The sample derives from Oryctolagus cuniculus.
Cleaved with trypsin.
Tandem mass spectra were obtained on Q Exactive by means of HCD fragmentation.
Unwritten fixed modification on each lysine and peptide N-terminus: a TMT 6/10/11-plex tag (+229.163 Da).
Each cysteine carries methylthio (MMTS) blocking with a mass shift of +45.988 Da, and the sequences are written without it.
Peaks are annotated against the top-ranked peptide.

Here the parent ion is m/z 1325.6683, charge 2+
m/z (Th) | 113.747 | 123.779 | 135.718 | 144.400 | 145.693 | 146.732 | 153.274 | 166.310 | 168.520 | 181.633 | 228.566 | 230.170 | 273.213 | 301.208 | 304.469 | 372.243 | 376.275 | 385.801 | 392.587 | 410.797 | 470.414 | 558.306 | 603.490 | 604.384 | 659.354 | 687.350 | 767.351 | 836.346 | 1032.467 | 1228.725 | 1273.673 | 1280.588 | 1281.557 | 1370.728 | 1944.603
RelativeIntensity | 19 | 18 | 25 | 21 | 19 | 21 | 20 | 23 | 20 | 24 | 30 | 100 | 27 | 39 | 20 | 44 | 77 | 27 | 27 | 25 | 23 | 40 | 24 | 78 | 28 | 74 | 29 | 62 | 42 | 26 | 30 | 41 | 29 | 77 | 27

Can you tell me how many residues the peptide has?
Number of residues: 21.

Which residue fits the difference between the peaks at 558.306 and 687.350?
Between the peaks lies a gap of 129.044, matching glutamate (E), for which the residue mass is 129.043.

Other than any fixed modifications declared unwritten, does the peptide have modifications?
No, there is none to report.

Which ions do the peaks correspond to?
230.170 cleaved tag | 273.213 a1 | 301.208 b1 | 372.243 b2 | 376.275 y1 | 558.306 b4 | 604.384 y3 | 659.354 a5 | 687.350 b5 | 836.346 b6 | 1032.467 b8 | 1273.673 y10 | 1280.588 b10 | 1370.728 y11

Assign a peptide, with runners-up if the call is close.
1) AAGEECPVFTPPGGETLDEVK 99%

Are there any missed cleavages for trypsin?
It has none.

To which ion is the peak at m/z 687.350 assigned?
m/z 687.350 is assigned as b5, that is, the first 5 residues (AAGEE), charge 1+.